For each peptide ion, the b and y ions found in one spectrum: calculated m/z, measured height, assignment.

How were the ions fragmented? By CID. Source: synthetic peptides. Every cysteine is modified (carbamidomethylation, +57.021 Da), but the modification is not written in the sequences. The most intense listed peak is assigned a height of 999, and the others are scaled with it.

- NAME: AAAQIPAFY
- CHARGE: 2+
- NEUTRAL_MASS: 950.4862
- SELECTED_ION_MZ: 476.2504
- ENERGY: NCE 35
| No. | m/e | Relative | assignment |
| :-: | :-: | :-: | :-: |
| 1 | 880.456 | 3 | y8 |
| 2 | 770.420 | 786 | b8 |
| 3 | 738.382 | 14 | y6 |
| 4 | 623.351 | 259 | b7 |
| 5 | 610.324 | 133 | y5 |
| 6 | 552.314 | 15 | b6 |
| 7 | 497.239 | 606 | y4 |
| 8 | 455.261 | 534 | b5 |
| 9 | 400.187 | 29 | y3 |
| 10 | 342.177 | 58 | b4 |
| 11 | 329.150 | 478 | y2 |
| 12 | 214.119 | 11 | b3 |
| 13 | 182.081 | 999 | y1 |
| 14 | 143.081 | 7 | b2 |
END

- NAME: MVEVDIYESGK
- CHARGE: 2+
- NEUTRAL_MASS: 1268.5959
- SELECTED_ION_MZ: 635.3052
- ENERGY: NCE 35
| No. | m/e | Relative | assignment |
| :-: | :-: | :-: | :-: |
| 1 | 1138.563 | 68 | y10 |
| 2 | 1123.498 | 4 | b10 |
| 3 | 1066.476 | 20 | b9 |
| 4 | 1039.494 | 999 | y9 |
| 5 | 979.444 | 43 | b8 |
| 6 | 910.452 | 385 | y8 |
| 7 | 850.401 | 53 | b7 |
| 8 | 811.383 | 526 | y7 |
| 9 | 696.356 | 112 | y6 |
| 10 | 687.338 | 97 | b6 |
| 11 | 583.272 | 255 | y5 |
| 12 | 574.254 | 80 | b5 |
| 13 | 569.785 | 56 | y10^2 |
| 14 | 520.251 | 31 | y9^2 |
| 15 | 459.227 | 131 | b4 |
| 16 | 420.209 | 94 | y4 |
| 17 | 406.195 | 1 | y7^2 |
| 18 | 360.159 | 229 | b3 |
| 19 | 292.140 | 7 | y5^2 |
| 20 | 291.166 | 56 | y3 |
| 21 | 231.116 | 215 | b2 |
| 22 | 204.134 | 22 | y2 |
END

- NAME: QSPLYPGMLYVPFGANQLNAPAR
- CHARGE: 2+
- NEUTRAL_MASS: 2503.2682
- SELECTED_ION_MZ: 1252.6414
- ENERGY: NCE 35
| No. | m/e | Relative | assignment |
| :-: | :-: | :-: | :-: |
| 1 | 1976.994 | 15 | b18 |
| 2 | 1915.985 | 942 | y18 |
| 3 | 1863.910 | 15 | b17 |
| 4 | 1818.932 | 35 | y17 |
| 5 | 1761.911 | 38 | y16 |
| 6 | 1735.851 | 85 | b16 |
| 7 | 1630.870 | 223 | y15 |
| 8 | 1621.808 | 35 | b15 |
| 9 | 1550.771 | 20 | b14 |
| 10 | 1517.786 | 385 | y14 |
| 11 | 1493.750 | 51 | b13 |
| 12 | 1354.723 | 505 | y13 |
| 13 | 1346.681 | 22 | b12 |
| 14 | 1255.654 | 289 | y12 |
| 15 | 1188.612 | 132 | y22^2 |
| 16 | 1158.601 | 56 | y11 |
| 17 | 1150.560 | 155 | b10 |
| 18 | 1145.096 | 999 | y21^2 |
| 19 | 1096.570 | 16 | y20^2 |
| 20 | 1040.028 | 372 | y19^2 |
| 21 | 1011.533 | 174 | y10 |
| 22 | 987.497 | 124 | b9 |
| 23 | 958.496 | 685 | y18^2 |
| 24 | 954.512 | 56 | y9 |
| 25 | 883.474 | 193 | y8 |
| 26 | 881.459 | 11 | y16^2 |
| 27 | 874.413 | 55 | b8 |
| 28 | 769.432 | 70 | y7 |
| 29 | 759.397 | 14 | y14^2 |
| 30 | 743.372 | 19 | b7 |
| 31 | 686.351 | 24 | b6 |
| 32 | 641.373 | 80 | y6 |
| 33 | 628.331 | 9 | y12^2 |
| 34 | 589.298 | 187 | b5 |
| 35 | 528.289 | 74 | y5 |
| 36 | 426.235 | 30 | b4 |
| 37 | 414.246 | 49 | y4 |
END

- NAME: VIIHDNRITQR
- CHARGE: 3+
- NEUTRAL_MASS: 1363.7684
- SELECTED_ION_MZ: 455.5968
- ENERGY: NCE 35
| No. | m/e | Relative | assignment |
| :-: | :-: | :-: | :-: |
| 1 | 1062.605 | 1 | b9 |
| 2 | 961.558 | 1 | b8 |
| 3 | 902.480 | 3 | y7 |
| 4 | 848.474 | 1 | b7 |
| 5 | 787.453 | 13 | y6 |
| 6 | 692.373 | 2 | b6 |
| 7 | 673.410 | 5 | y5 |
| 8 | 633.357 | 387 | y10^2 |
| 9 | 595.836 | 12 | b10^2 |
| 10 | 578.330 | 999 | b5 |
| 11 | 531.806 | 5 | b9^2 |
| 12 | 517.309 | 43 | y4 |
| 13 | 481.283 | 29 | b8^2 |
| 14 | 463.303 | 41 | b4 |
| 15 | 424.741 | 43 | b7^2 |
| 16 | 404.225 | 32 | y3 |
| 17 | 346.690 | 1 | b6^2 |
| 18 | 337.209 | 14 | y5^2 |
| 19 | 326.244 | 40 | b3 |
| 20 | 303.178 | 8 | y2 |
| 21 | 289.668 | 1 | b5^2 |
| 22 | 259.158 | 1 | y4^2 |
| 23 | 232.155 | 1 | b4^2 |
| 24 | 213.160 | 403 | b2 |
| 25 | 202.616 | 1 | y3^2 |
| 26 | 175.119 | 27 | y1 |
| 27 | 152.092 | 1 | y2^2 |
END

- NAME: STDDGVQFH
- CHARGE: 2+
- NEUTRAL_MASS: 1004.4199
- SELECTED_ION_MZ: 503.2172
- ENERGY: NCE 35
| No. | m/e | Relative | assignment |
| :-: | :-: | :-: | :-: |
| 1 | 918.395 | 6 | y8 |
| 2 | 850.358 | 29 | b8 |
| 3 | 817.348 | 999 | y7 |
| 4 | 703.289 | 149 | b7 |
| 5 | 702.321 | 286 | y6 |
| 6 | 587.294 | 357 | y5 |
| 7 | 575.231 | 197 | b6 |
| 8 | 530.272 | 103 | y4 |
| 9 | 476.162 | 80 | b5 |
| 10 | 459.701 | 110 | y8^2 |
| 11 | 431.204 | 490 | y3 |
| 12 | 419.141 | 203 | b4 |
| 13 | 409.177 | 53 | y7^2 |
| 14 | 351.664 | 2 | y6^2 |
| 15 | 304.114 | 93 | b3 |
| 16 | 303.145 | 157 | y2 |
| 17 | 294.150 | 1 | y5^2 |
| 18 | 189.087 | 293 | b2 |
| 19 | 156.077 | 35 | y1 |
END

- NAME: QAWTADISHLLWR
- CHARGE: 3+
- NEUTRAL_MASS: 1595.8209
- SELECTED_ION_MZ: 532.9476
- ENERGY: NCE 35
| No. | m/e | Relative | assignment |
| :-: | :-: | :-: | :-: |
| 1 | 1236.637 | 2 | b11 |
| 2 | 924.541 | 8 | y7 |
| 3 | 873.410 | 13 | b8 |
| 4 | 811.457 | 48 | y6 |
| 5 | 734.888 | 88 | y12^2 |
| 6 | 724.425 | 55 | y5 |
| 7 | 699.370 | 774 | y11^2 |
| 8 | 673.294 | 83 | b6 |
| 9 | 618.822 | 12 | b11^2 |
| 10 | 606.330 | 999 | y10^2 |
| 11 | 587.366 | 169 | y4 |
| 12 | 562.280 | 43 | b10^2 |
| 13 | 558.267 | 30 | b5 |
| 14 | 555.806 | 871 | y9^2 |
| 15 | 520.288 | 538 | y8^2 |
| 16 | 487.230 | 41 | b4 |
| 17 | 474.282 | 249 | y3 |
| 18 | 462.774 | 956 | y7^2 |
| 19 | 406.232 | 249 | y6^2 |
| 20 | 386.182 | 50 | b3 |
| 21 | 362.716 | 336 | y5^2 |
| 22 | 361.198 | 144 | y2 |
| 23 | 294.187 | 10 | y4^2 |
| 24 | 200.103 | 50 | b2 |
| 25 | 181.103 | 4 | y2^2 |
| 26 | 175.119 | 29 | y1 |
END

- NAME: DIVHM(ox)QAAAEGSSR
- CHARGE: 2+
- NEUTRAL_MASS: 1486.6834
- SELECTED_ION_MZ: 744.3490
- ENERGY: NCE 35
| No. | m/e | Relative | assignment |
| :-: | :-: | :-: | :-: |
| 1 | 1313.579 | 13 | b13 |
| 2 | 1259.580 | 22 | y12 |
| 3 | 1226.547 | 20 | b12 |
| 4 | 1160.511 | 204 | y11 |
| 5 | 1139.515 | 24 | b11 |
| 6 | 1082.494 | 183 | b10 |
| 7 | 1023.452 | 550 | y10 |
| 8 | 953.451 | 121 | b9 |
| 9 | 882.414 | 167 | b8 |
| 10 | 876.417 | 515 | y9 |
| 11 | 811.377 | 167 | b7 |
| 12 | 748.358 | 89 | y8 |
| 13 | 686.836 | 454 | y13^2 |
| 14 | 677.321 | 409 | y7 |
| 15 | 657.293 | 5 | b13^2 |
| 16 | 630.294 | 592 | y12^2 |
| 17 | 612.281 | 182 | b5 |
| 18 | 606.284 | 301 | y6 |
| 19 | 580.759 | 999 | y11^2 |
| 20 | 570.261 | 5 | b11^2 |
| 21 | 541.750 | 2 | b10^2 |
| 22 | 535.247 | 158 | y5 |
| 23 | 512.230 | 44 | y10^2 |
| 24 | 477.229 | 3 | b9^2 |
| 25 | 465.246 | 234 | b4 |
| 26 | 406.204 | 292 | y4 |
| 27 | 406.192 | 292 | b7^2 |
| 28 | 349.183 | 35 | y3 |
| 29 | 339.164 | 1 | y7^2 |
| 30 | 328.187 | 18 | b3 |
| 31 | 262.151 | 23 | y2 |
| 32 | 229.118 | 26 | b2 |
END

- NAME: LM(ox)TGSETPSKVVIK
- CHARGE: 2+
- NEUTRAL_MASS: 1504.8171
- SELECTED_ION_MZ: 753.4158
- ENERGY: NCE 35
| No. | m/e | Relative | assignment |
| :-: | :-: | :-: | :-: |
| 1 | 1359.719 | 270 | b13 |
| 2 | 1246.635 | 699 | b12 |
| 3 | 1245.705 | 687 | y12 |
| 4 | 1147.566 | 142 | b11 |
| 5 | 1144.657 | 317 | y11 |
| 6 | 1087.636 | 164 | y10 |
| 7 | 1048.498 | 68 | b10 |
| 8 | 1000.604 | 225 | y9 |
| 9 | 920.403 | 26 | b9 |
| 10 | 871.561 | 546 | y8 |
| 11 | 833.371 | 14 | b8 |
| 12 | 770.513 | 619 | y7 |
| 13 | 736.318 | 217 | b7 |
| 14 | 696.874 | 307 | y13^2 |
| 15 | 680.363 | 122 | b13^2 |
| 16 | 673.461 | 85 | y6 |
| 17 | 635.271 | 96 | b6 |
| 18 | 623.821 | 999 | b12^2 |
| 19 | 623.356 | 999 | y12^2 |
| 20 | 586.429 | 42 | y5 |
| 21 | 574.287 | 125 | b11^2 |
| 22 | 572.832 | 73 | y11^2 |
| 23 | 544.322 | 29 | y10^2 |
| 24 | 506.228 | 21 | b5 |
| 25 | 458.334 | 147 | y4 |
| 26 | 436.284 | 10 | y8^2 |
| 27 | 419.196 | 34 | b4 |
| 28 | 362.174 | 69 | b3 |
| 29 | 359.265 | 136 | y3 |
| 30 | 261.127 | 113 | b2 |
| 31 | 260.197 | 129 | y2 |
END

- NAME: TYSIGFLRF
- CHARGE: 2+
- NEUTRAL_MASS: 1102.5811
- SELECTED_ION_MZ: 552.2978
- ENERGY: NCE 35
| No. | m/e | Relative | assignment |
| :-: | :-: | :-: | :-: |
| 1 | 1002.541 | 4 | y8 |
| 2 | 938.509 | 146 | b8 |
| 3 | 839.477 | 999 | y7 |
| 4 | 782.408 | 27 | b7 |
| 5 | 752.445 | 227 | y6 |
| 6 | 669.324 | 36 | b6 |
| 7 | 639.361 | 787 | y5 |
| 8 | 582.340 | 207 | y4 |
| 9 | 522.256 | 50 | b5 |
| 10 | 501.774 | 29 | y8^2 |
| 11 | 469.758 | 285 | b8^2 |
| 12 | 465.234 | 64 | b4 |
| 13 | 435.271 | 144 | y3 |
| 14 | 420.242 | 45 | y7^2 |
| 15 | 376.726 | 2 | y6^2 |
| 16 | 352.150 | 108 | b3 |
| 17 | 322.187 | 114 | y2 |
| 18 | 320.184 | 1 | y5^2 |
| 19 | 265.118 | 391 | b2 |
| 20 | 166.086 | 30 | y1 |
END

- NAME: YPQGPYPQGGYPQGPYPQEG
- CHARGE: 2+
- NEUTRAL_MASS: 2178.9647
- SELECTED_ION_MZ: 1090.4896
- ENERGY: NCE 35
| No. | m/e | Relative | assignment |
| :-: | :-: | :-: | :-: |
| 1 | 1975.897 | 2 | b18 |
| 2 | 1847.839 | 1 | b17 |
| 3 | 1791.797 | 10 | y17 |
| 4 | 1750.786 | 327 | b16 |
| 5 | 1734.776 | 9 | y16 |
| 6 | 1637.723 | 1 | y15 |
| 7 | 1587.723 | 5 | b15 |
| 8 | 1490.670 | 84 | b14 |
| 9 | 1474.660 | 109 | y14 |
| 10 | 1433.648 | 365 | b13 |
| 11 | 1377.607 | 2 | y13 |
| 12 | 1305.590 | 9 | b12 |
| 13 | 1249.548 | 58 | y12 |
| 14 | 1208.537 | 999 | b11 |
| 15 | 1192.527 | 26 | y11 |
| 16 | 1135.505 | 32 | y10 |
| 17 | 1045.474 | 46 | b10 |
| 18 | 988.452 | 53 | b9 |
| 19 | 972.442 | 980 | y9 |
| 20 | 931.431 | 78 | b8 |
| 21 | 875.389 | 9 | y8 |
| 22 | 803.372 | 5 | b7 |
| 23 | 747.331 | 352 | y7 |
| 24 | 706.320 | 105 | b6 |
| 25 | 690.309 | 57 | y6 |
| 26 | 593.257 | 14 | y5 |
| 27 | 543.256 | 25 | b5 |
| 28 | 446.203 | 5 | b4 |
| 29 | 430.193 | 194 | y4 |
| 30 | 389.182 | 5 | b3 |
| 31 | 333.140 | 1 | y3 |
END